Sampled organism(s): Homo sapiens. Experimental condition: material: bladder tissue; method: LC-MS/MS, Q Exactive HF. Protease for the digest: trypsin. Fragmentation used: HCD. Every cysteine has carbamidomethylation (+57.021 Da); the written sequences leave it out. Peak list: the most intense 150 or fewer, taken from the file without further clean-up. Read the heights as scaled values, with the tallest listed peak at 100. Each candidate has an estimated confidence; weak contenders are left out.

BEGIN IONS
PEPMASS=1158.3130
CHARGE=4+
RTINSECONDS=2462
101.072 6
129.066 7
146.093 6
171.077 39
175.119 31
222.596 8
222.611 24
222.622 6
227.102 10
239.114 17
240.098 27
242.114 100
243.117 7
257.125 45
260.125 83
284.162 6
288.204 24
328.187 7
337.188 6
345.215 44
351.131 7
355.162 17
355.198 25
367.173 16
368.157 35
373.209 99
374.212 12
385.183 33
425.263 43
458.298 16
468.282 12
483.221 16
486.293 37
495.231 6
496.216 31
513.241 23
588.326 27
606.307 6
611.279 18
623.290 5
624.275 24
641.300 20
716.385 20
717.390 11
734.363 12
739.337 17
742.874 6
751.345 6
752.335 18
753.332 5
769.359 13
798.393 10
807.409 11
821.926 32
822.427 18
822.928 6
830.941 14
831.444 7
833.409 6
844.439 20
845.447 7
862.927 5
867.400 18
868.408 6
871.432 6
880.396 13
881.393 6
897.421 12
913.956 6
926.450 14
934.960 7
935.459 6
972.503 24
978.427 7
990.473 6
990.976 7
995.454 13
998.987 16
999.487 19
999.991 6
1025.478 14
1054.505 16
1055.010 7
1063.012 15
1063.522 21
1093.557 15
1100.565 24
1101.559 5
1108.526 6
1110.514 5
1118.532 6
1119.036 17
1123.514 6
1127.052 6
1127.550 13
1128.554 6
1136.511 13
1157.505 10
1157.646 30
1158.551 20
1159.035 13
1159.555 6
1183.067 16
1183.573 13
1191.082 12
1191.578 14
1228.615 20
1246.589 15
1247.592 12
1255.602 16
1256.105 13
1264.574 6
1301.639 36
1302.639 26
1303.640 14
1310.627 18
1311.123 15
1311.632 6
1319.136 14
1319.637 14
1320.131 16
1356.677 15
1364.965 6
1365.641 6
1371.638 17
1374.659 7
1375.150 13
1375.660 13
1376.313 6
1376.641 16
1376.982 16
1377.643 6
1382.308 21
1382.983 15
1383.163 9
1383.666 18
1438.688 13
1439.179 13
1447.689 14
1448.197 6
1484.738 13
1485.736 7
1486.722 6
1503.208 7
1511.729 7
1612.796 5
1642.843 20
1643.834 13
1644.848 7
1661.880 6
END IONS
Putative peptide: STAILPEQQQQQQQQQQQQQQQQQQQQQQQQQQYHIR with an M+1 precursor
Assignment confidence: 0.75
Neutral mass: 4629.223 Da (M+1 peak)
Peak identities: 101.072 (Q immonium); 171.077 (b2-H2O); 175.119 (y1); 227.102 (internal-PE); 242.114 (b3-H2O); 243.117 (b3-H2O isotope); 257.125 (internal-QQ); 260.125 (b3); 288.204 (y2); 345.215 (a4); 355.162 (internal-PEQ); 355.198 (b4-H2O); 373.209 (b4); 374.212 (b4 isotope); 385.183 (internal-QQQ); 425.263 (y3); 458.298 (a5); 468.282 (b5-H2O); 483.221 (internal-PEQQ); 486.293 (b5); 513.241 (internal-QQQQ); 588.326 (y4); 606.307 (y9-NH3^2+); 611.279 (internal-PEQQQ); 716.385 (y5); 717.390 (y5 isotope); 734.363 (y11-NH3^2+); 739.337 (internal-PEQQQQ); 742.874 (y11^2+); 798.393 (y12-NH3^2+); 844.439 (y6); 845.447 (y6 isotope); 926.450 (y14-NH3^2+); 934.960 (y14^2+); 935.459 (y14^2+ isotope); 972.503 (y7); 990.473 (y15-NH3^2+); 990.976 (y15-NH3^2+ isotope); 998.987 (y15^2+); 999.487 (y15^2+ isotope); 999.991 (y15^2+ 2nd isotope); 1054.505 (y16-NH3^2+); 1055.010 (y16-NH3^2+ isotope); 1063.012 (y16^2+); 1063.522 (y16^2+ isotope); 1100.565 (y8); 1101.559 (y8 isotope); 1118.532 (y17-NH3^2+); 1119.036 (y17-NH3^2+ isotope); 1127.052 (y17^2+); 1127.550 (y17^2+ isotope); 1191.082 (y18^2+); 1191.578 (y18^2+ isotope); 1228.615 (y9); 1246.589 (y19-NH3^2+); 1310.627 (y20-NH3^2+); 1311.123 (y20-NH3^2+ isotope); 1311.632 (y20-NH3^2+ 2nd isotope); 1319.136 (y20^2+); 1319.637 (y20^2+ isotope); 1320.131 (y20^2+ 2nd isotope); 1356.677 (y10); 1374.659 (y21-NH3^2+); 1375.150 (y21-NH3^2+ isotope); 1375.660 (y21-NH3^2+ 2nd isotope); 1383.163 (y21^2+); 1383.666 (y21^2+ isotope); 1438.688 (y22-NH3^2+); 1439.179 (y22-NH3^2+ isotope); 1484.738 (y11); 1485.736 (y11 isotope); 1612.796 (y12)